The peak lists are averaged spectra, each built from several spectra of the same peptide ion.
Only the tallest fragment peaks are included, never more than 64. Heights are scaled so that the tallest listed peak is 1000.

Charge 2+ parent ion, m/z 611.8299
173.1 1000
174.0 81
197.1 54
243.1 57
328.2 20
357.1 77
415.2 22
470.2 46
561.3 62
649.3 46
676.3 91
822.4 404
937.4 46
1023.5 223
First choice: SLSLSSSLETAK
Match confidence: 60%
Matched peaks: a2 173.1 | b5-18 470.2 | y5 561.3 | y8 822.4

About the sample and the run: Source organism: Zea mays. Precursor fragmentation: HCD. MS2 resolution: low (0.5 m/z tolerance).